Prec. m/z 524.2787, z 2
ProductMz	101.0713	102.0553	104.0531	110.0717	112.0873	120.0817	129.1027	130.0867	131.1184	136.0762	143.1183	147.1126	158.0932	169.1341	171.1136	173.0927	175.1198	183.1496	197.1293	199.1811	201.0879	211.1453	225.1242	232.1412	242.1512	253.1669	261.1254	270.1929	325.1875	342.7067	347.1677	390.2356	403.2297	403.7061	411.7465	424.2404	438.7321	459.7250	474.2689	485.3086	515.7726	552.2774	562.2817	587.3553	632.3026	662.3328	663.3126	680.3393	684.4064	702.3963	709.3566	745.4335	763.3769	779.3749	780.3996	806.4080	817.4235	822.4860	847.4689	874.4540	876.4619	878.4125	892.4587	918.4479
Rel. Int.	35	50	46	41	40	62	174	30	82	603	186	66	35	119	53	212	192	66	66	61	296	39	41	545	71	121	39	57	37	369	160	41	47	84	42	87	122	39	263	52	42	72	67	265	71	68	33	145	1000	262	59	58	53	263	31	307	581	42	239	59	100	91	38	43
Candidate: AEYPLAVER - 0.99
Mods: none; Elemental formula: C47H74N12O15; Calculated monoisotopic mass: 1046.5397 Da; Error: +3.0 ppm; Intensity explained: 47%; Backbone bonds with an ion: 6 of 8; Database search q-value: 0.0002; Neutral mass: 1046.543 Da
Fragment ions:
| m/z | ion |
|---|---|
| 175.1198 | y(1) |
| 403.2297 | y(3) |
| 474.2689 | y(4) |
| 587.3553 | y(5) |
| 684.4064 | y(6) |
| 342.7067 | y(6)++ |
| 847.4689 | y(7) |
| 424.2404 | y(7)++ |
| 201.0879 | b(2) |
| 158.0932 | y(1)-NH3 |
| 173.0927 | a(2) |
| 143.1183 | internal AV-CO |
| 171.1136 | internal AV |
| 183.1496 | internal PL-CO |
| 211.1453 | internal PL |
| 261.1254 | internal YP |
| 102.0553 | E immonium |
| 112.0873 | R-NH3 immonium |
| 136.0762 | Y immonium |

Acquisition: organism=Desulfofundulus sp. TPOSR. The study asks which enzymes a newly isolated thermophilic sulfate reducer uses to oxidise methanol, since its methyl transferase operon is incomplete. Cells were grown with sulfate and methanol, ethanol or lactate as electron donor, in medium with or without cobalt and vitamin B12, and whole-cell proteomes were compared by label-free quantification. Sample details: strain: TPOSR (DSM 110707); genome: GCF_011393055.1; material: cells; treatment: lactate (20 mM) as electron donor; time: mid-exponential phase. The digest was prepared with trypsin. Instrument and fragmentation method: Orbitrap Exploris 480, HCD.